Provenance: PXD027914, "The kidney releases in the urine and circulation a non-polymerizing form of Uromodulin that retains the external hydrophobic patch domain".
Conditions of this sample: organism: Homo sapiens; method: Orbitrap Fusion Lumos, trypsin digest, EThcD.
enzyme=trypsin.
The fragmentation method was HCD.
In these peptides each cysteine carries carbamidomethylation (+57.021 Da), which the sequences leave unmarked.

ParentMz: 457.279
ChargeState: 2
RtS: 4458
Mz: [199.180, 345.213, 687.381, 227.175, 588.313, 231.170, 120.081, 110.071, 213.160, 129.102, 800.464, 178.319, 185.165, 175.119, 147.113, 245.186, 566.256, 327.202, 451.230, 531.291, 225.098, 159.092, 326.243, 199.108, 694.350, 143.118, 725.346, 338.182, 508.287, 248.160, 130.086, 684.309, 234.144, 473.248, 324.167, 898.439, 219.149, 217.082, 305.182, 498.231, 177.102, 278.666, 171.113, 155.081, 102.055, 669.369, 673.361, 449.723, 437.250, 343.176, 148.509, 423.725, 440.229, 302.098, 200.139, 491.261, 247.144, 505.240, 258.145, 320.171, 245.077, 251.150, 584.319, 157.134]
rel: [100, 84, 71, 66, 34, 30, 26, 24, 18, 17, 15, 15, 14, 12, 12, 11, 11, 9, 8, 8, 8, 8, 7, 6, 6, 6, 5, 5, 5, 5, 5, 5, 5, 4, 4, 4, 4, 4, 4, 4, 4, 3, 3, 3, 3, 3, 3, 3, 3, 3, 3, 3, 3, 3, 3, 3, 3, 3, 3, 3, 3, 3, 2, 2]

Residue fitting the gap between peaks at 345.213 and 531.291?
gap=186.078; residue=tryptophan (W); residue mass=186.079

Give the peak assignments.
y1: 147.11
y2: 248.16
y3: 345.21
y4: 531.29
y5: 588.31
y6: 687.38
y7: 800.46
b2: 227.18
b3: 326.24
y1-18: 129.10
y1-17: 130.09
y3-18: 327.20
y6-18: 669.37
a2: 199.18
internal PT-28: 171.11
internal LV-28: 185.17
internal PT: 199.11
internal LV: 213.16
internal VGW: 343.18
internal VGWP: 440.23
W immonium: 159.09

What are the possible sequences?
LLVGWPTK
Match confidence: almost certain

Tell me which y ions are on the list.
y1, y2, y3, y4, y5, y6 and y7.